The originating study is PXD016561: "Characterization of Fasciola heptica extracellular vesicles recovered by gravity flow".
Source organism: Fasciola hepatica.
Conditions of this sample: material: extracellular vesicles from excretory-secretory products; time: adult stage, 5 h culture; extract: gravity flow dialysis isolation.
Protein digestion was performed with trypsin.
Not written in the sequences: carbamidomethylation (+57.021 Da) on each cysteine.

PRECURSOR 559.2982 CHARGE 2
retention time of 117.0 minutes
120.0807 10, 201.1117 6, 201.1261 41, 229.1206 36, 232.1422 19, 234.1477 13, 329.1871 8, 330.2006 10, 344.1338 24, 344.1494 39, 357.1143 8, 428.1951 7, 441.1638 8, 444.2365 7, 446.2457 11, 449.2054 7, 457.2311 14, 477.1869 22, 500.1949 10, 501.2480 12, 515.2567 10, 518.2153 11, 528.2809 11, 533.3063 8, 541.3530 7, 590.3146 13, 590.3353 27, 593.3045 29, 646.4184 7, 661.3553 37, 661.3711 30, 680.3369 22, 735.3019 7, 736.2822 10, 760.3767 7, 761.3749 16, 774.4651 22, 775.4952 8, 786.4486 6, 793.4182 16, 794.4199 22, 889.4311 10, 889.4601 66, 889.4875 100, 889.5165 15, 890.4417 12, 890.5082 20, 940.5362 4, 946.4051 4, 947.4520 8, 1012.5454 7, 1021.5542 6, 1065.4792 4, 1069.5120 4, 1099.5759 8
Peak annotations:
234.1477	y_2
533.3063	y_4
590.3353	y_5
661.3711	y_6
774.4651	y_7
889.4875	y_8
229.1206	b_2
344.1494	b_3
457.2311	b_4
330.2006	y_3-NH3
201.1261	a_2
Peptide: DIDLAGWLSK (99%)
Mods: none
Calculated monoisotopic mass: 1116.5815 Da
Mass error: +0.3 ppm
Taxon: Fasciola hepatica
Neutral mass: 1116.582 Da
Stretches of unproven order: D1-I2, W7-L8, S9-K10